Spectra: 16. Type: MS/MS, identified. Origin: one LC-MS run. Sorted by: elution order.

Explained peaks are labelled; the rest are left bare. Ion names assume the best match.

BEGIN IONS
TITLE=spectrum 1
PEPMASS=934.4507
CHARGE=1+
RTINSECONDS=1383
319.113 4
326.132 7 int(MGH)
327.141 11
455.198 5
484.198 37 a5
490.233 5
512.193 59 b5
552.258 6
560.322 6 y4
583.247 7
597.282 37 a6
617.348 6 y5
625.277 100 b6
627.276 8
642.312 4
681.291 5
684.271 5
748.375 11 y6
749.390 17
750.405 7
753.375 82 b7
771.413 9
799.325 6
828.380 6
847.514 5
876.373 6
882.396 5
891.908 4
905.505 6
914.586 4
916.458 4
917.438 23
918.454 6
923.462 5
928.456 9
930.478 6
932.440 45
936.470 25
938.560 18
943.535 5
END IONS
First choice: ADMGHLKY
Confidence: 99%
Precursor error: +6.0 ppm
Measured neutral mass: 933.443 Da
Residues the ladder does not order: A1-D2

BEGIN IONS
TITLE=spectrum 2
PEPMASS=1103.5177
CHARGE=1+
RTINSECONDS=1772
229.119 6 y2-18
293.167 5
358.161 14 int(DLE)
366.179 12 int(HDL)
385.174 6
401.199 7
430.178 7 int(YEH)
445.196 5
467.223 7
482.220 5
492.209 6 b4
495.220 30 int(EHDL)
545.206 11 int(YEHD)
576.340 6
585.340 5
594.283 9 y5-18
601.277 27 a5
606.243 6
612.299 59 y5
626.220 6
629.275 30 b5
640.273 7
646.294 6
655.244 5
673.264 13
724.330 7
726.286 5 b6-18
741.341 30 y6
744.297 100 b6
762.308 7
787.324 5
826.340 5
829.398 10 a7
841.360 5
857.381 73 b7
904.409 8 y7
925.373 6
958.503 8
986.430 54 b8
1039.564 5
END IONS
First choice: AQYEHDLEV
Confidence: 99%
Precursor error: +15.7 ppm
Measured neutral mass: 1102.510 Da
Residues the ladder does not order: A1-Q2

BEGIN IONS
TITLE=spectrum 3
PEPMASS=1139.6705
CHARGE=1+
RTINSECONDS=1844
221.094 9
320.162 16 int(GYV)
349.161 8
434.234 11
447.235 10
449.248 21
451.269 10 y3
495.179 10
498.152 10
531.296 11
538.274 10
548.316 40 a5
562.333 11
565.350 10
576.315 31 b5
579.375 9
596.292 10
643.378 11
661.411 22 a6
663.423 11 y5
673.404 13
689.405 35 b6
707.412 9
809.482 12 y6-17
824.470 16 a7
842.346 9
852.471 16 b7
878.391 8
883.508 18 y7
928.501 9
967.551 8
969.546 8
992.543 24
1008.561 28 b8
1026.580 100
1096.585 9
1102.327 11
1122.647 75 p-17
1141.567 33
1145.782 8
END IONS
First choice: KQGYVIYRI
Confidence: 99%
Precursor error: +11.7 ppm
Measured neutral mass: 1138.663 Da
Residues the ladder does not order: K1-Q2, G3-Y4

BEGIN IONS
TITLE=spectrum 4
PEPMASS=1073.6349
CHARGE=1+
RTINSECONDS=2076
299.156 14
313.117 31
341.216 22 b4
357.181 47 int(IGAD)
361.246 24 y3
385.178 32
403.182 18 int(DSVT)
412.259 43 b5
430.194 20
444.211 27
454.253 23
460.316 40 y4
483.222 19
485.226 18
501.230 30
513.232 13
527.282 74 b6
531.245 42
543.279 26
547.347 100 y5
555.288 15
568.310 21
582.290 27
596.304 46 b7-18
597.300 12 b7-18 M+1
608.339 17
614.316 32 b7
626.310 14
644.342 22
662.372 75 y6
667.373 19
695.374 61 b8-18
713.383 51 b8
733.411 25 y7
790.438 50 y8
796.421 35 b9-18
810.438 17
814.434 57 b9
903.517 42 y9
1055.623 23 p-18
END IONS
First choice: AVIGADSVTLK
Confidence: 99%
Precursor error: +13.8 ppm
Measured neutral mass: 1072.628 Da
Residues the ladder does not order: A1-V2, L10-K11

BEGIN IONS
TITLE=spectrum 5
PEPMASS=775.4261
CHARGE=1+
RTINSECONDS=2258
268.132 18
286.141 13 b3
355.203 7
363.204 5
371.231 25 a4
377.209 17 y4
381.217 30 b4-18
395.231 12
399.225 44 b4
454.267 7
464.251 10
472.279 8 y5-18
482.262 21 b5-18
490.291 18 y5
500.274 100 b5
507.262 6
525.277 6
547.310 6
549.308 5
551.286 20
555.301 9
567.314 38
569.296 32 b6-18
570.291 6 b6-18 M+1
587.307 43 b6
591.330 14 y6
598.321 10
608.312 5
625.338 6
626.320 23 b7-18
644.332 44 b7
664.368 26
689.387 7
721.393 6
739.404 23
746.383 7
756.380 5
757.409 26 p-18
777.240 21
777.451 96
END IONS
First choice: SPTITSGL
Confidence: 99%
Precursor error: +8.4 ppm
Measured neutral mass: 774.419 Da
Residues the ladder does not order: S1-P2

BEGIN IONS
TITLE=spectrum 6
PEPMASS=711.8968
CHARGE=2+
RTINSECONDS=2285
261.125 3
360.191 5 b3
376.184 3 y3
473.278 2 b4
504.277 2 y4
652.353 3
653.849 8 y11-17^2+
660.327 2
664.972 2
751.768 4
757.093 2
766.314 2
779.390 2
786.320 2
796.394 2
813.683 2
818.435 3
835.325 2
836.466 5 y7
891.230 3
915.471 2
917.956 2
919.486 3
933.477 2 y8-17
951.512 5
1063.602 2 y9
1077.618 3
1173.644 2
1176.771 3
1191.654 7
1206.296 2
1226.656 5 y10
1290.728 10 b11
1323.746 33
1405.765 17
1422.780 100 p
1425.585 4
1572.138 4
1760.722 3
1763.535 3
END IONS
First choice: VPYINGKFKKDN
Confidence: 99%
Precursor error: +8.7 ppm
Measured neutral mass: 1421.779 Da
Residues the ladder does not order: V1-P2, G6-F8, K10-D11

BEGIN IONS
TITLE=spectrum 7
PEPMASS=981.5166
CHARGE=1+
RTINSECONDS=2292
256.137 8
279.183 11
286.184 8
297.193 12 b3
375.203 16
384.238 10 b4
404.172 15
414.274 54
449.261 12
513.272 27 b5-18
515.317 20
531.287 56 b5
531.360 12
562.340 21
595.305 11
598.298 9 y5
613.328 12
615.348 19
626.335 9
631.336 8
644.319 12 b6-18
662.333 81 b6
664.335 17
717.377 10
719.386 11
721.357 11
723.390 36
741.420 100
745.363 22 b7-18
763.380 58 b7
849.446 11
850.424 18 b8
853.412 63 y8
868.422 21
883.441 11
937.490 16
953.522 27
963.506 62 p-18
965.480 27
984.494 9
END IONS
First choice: KPASFMTSI
Confidence: 99%
Precursor error: +9.4 ppm
Measured neutral mass: 980.509 Da
Residues the ladder does not order: P2-A3

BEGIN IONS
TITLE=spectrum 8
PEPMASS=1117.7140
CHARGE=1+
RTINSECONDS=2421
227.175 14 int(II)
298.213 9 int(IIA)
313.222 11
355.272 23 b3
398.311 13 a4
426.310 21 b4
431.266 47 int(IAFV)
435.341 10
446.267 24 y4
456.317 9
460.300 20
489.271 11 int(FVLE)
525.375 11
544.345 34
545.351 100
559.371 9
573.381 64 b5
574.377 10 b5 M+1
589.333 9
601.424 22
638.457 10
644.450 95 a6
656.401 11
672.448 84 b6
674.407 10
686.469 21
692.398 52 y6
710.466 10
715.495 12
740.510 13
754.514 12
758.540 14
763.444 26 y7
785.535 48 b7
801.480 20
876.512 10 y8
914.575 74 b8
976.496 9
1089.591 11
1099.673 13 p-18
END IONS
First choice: KIIAFVLEGK
Confidence: 99%
Precursor error: +14.4 ppm
Measured neutral mass: 1116.707 Da
Residues the ladder does not order: K1-I2, G9-K10

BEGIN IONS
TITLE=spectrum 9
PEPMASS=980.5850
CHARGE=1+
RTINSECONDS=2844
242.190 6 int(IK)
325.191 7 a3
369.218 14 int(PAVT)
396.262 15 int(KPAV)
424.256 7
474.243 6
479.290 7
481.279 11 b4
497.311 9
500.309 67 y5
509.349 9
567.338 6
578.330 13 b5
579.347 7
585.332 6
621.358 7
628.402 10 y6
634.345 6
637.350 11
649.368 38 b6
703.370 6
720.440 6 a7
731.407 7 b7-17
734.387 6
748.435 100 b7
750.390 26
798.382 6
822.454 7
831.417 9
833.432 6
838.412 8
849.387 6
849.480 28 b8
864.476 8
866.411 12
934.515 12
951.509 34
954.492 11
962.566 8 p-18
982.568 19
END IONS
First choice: (-17.03)-QQIKPAVTI
Confidence: 99%
Precursor error: +7.6 ppm
Measured neutral mass: 979.578 Da
Residues the ladder does not order: Q1-I3

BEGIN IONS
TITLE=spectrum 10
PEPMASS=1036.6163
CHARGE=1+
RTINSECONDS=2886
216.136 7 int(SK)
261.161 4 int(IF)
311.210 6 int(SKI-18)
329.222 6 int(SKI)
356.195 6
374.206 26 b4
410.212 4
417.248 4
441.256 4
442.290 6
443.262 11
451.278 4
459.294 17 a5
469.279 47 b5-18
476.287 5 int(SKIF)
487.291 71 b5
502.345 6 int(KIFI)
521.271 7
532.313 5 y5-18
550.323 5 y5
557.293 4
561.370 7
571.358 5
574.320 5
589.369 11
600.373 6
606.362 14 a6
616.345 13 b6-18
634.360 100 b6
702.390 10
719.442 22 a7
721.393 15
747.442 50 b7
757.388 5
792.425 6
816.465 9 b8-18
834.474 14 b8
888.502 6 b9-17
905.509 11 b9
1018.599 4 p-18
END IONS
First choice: SASKIFISAL
Confidence: 99%
Precursor error: +12.1 ppm
Measured neutral mass: 1035.609 Da
Residues the ladder does not order: S1-K4

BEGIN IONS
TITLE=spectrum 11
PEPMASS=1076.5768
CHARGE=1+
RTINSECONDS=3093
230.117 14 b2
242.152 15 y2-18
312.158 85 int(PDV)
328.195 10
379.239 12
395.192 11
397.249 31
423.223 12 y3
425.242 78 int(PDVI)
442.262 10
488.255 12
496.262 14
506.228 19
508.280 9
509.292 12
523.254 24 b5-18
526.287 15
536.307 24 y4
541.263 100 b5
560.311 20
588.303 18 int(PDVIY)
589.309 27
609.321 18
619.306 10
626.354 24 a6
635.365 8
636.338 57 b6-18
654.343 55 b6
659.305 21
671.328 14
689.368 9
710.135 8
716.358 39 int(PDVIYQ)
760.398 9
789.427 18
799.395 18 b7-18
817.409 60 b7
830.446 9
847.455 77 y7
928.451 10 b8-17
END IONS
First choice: TQPDVIYQI
Confidence: 99%
Precursor error: +13.5 ppm
Measured neutral mass: 1075.570 Da
Residues the ladder does not order: T1-Q2, P3-V5, Q8-I9

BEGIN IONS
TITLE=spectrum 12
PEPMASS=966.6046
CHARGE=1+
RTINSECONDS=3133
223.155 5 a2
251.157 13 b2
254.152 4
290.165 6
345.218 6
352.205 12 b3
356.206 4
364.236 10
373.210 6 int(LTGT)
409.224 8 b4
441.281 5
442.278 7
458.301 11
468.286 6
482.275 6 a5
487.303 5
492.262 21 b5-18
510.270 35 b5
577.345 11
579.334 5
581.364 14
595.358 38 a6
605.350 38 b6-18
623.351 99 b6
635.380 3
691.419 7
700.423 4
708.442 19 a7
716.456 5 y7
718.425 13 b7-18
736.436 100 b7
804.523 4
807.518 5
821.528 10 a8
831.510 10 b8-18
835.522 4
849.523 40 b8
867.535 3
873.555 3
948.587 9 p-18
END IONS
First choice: HLTGTLILV
Confidence: 99%
Precursor error: +6.6 ppm
Measured neutral mass: 965.597 Da
Residues the ladder does not order: H1-L2

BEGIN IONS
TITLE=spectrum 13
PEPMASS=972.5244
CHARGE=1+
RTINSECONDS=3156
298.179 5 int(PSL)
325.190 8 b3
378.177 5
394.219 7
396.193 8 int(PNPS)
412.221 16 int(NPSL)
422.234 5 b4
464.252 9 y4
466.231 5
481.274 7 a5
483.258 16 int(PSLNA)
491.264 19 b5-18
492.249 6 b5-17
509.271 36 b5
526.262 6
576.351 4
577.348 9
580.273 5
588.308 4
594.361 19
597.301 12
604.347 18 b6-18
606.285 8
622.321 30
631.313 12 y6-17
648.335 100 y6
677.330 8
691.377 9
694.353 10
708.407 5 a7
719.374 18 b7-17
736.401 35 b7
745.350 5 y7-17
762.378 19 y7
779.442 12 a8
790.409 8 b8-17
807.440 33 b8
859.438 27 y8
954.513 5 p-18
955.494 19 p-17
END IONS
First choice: LPNPSLNAF
Confidence: 99%
Precursor error: +9.8 ppm
Measured neutral mass: 971.517 Da
Residues the ladder does not order: L6-N7

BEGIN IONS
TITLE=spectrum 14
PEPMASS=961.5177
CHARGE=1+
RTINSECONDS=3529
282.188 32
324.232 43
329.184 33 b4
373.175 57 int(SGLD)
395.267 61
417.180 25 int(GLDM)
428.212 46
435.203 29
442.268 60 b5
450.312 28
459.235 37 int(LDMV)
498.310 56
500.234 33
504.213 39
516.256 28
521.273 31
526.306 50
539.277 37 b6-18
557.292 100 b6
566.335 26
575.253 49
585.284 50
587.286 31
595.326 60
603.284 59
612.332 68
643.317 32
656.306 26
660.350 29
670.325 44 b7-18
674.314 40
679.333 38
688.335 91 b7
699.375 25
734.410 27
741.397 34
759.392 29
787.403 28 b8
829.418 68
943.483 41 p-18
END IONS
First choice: ALSGLDMVGV
Confidence: 99%
Precursor error: +16.0 ppm
Measured neutral mass: 960.510 Da
Residues the ladder does not order: A1-G4, G9-V10

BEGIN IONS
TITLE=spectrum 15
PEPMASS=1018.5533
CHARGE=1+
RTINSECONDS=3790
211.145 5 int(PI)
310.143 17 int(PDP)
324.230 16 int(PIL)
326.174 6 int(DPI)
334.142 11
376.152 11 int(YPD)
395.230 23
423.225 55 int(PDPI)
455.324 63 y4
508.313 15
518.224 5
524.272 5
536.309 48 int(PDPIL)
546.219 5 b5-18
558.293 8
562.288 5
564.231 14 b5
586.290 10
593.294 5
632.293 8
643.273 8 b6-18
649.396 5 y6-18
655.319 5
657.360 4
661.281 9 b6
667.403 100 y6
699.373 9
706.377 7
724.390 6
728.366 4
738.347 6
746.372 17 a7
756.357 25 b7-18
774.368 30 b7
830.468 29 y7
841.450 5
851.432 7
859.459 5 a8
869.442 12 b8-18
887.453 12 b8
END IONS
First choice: TSYPDPILL
Confidence: 99%
Precursor error: +7.6 ppm
Measured neutral mass: 1017.546 Da
Residues the ladder does not order: T1-S2, P4-D5

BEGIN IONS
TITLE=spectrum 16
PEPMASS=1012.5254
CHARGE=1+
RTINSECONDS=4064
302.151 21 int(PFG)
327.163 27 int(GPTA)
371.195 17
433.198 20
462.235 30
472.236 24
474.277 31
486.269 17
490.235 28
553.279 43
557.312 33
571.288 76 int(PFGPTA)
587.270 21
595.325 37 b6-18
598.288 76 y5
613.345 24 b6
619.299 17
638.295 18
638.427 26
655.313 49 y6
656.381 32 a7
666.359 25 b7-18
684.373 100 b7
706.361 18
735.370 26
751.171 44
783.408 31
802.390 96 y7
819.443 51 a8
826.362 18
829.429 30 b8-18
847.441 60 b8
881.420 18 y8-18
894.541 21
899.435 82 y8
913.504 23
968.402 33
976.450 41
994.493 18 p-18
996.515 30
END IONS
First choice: LPFGPTAYF
Confidence: 99%
Precursor error: +11.4 ppm
Measured neutral mass: 1011.518 Da
Residues the ladder does not order: P5-T6

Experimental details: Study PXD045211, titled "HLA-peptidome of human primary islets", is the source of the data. Source organism: Homo sapiens. Experimental condition: material: pancreatic islets; clinical group: non-diabetic donor; treatment: none (untreated); extract: HLA class I-bound peptides (W6/32 immunoprecipitation). The peptides were not produced by a protease digestion step. Mass spectrometer: timsTOF SCP.